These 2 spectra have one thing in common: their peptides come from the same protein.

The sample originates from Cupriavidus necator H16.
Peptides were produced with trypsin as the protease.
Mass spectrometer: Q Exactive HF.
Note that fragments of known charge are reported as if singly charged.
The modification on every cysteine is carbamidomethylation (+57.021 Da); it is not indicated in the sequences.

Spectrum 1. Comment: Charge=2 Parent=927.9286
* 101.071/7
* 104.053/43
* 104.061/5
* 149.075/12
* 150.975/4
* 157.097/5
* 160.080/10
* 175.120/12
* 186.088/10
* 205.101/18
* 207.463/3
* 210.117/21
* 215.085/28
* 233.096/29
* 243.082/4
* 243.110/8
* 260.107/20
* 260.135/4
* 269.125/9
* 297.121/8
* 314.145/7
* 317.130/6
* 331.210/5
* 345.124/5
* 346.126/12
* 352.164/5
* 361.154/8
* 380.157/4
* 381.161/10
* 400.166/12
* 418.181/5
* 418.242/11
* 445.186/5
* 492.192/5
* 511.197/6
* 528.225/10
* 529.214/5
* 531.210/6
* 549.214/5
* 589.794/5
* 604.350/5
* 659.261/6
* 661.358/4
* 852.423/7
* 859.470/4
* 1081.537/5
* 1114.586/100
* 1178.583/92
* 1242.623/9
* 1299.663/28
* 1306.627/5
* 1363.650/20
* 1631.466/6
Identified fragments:
175.120  y(1) +R
331.210  y(3) +GV
418.242  y(4) +S
604.350  y(6) +SV
852.423  y(8) +TM(+15.99)
1081.537  y(11) +GTA
1178.583  y(12) +P
589.794  y(12)++
1306.627  y(14) +GA
1363.650  y(15) +G
233.096  b(2) +MT
492.192  b(4) +MQ
549.214  b(5) +G
1114.586  y(12)-CH4SO
1299.663  y(15)-CH4SO
215.085  b(2)-H2O
346.126  b(3)-H2O
531.210  b(5)-H2O
659.261  b(7)-H2O
205.101  a(2)
157.097  internal-GV
186.088  internal-QG
243.110  internal-QGG
260.107  internal-MQ
314.145  internal-QGGA
317.130  internal-MQG
361.154  internal-TMQ
101.071  Imm-Q
104.053  Imm-M
Best hit: MTMQGGAPGTATM(+15.99)SVSGVR
Certainty: 99%

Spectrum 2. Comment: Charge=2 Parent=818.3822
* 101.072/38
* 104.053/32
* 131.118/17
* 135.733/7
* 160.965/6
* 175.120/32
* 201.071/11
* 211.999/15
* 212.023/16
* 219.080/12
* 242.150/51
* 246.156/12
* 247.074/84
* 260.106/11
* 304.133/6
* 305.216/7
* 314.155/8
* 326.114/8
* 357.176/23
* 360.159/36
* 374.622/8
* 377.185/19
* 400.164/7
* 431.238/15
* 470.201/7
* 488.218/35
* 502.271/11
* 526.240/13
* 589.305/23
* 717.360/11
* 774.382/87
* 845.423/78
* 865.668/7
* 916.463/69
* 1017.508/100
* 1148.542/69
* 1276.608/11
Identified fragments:
175.120  y(1) +R
246.156  y(2) +A
431.238  y(4) +GQ
502.271  y(5) +A
589.305  y(6) +S
717.360  y(7) +Q
774.382  y(8) +G
845.423  y(9) +A
916.463  y(10) +A
1017.508  y(11) +T
1148.542  y(12) +M
1276.608  y(13) +Q
247.074  b(2) +MD
360.159  b(3) +L
488.218  b(4) +Q
470.201  b(4)-H2O
219.080  a(2)
242.150  internal-LQ
260.106  internal-QM
304.133  internal-MTA
357.176  internal-DLQ
101.072  Imm-Q
104.053  Imm-M
Best hit: MDLQMTAAGQSAGQAR
Certainty: 99%

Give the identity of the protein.
Membrane protein (H16_A0993, Q0KCY5).

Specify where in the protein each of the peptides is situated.
MTMQGGAPGTATMSVSGVR (53-71), MDLQMTAAGQSAGQAR (164-179).

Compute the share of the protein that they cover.
covered=35; length=268 residues; coverage=13%